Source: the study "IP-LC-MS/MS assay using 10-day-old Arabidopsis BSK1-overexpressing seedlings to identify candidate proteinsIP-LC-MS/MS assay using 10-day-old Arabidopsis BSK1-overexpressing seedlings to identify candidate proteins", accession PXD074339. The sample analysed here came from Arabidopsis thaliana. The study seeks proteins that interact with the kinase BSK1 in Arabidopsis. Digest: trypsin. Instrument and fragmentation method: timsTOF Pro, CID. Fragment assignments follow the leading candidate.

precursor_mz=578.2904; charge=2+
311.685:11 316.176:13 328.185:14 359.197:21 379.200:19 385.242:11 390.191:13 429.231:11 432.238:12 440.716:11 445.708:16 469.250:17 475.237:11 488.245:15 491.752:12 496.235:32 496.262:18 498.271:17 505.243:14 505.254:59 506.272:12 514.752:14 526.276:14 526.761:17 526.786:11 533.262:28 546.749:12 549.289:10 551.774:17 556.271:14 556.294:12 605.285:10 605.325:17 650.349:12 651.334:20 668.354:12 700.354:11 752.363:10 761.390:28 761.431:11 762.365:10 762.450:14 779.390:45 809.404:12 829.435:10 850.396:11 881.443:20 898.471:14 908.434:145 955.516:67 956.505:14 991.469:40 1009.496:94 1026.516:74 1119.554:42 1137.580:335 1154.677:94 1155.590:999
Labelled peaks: y5 = 605.325 | y6 +R = 761.431 | y7 +H = 898.471 | y8 +G = 955.516 | y9 +A = 1026.516 | b6 = 650.349 | b7 +E = 779.390 | b7²⁺ = 390.191 | b8 +E = 908.434 | b9²⁺ +T = 505.243 | y3-H2O = 359.197 | y4-H2O = 488.245 | y7-NH3 = 881.443 | y8-H2O²⁺ = 469.250 | y9-NH3 = 1009.496 | y9-NH3²⁺ = 505.254 | b5-H2O = 533.262 | b7-H2O = 761.390 | b7-NH3 = 762.365 | b8-H2O²⁺ = 445.708 | b9-H2O = 991.469 | b9-H2O²⁺ = 496.235 | p = 1155.590
Proposed sequence: EAGHRVEETK (confidence 99%)
Modified residues: none | Chemical formula: C47H78N16O18 | Error: -1.5 ppm | Explained intensity: 67% | Cleavages seen: 9 of 9 | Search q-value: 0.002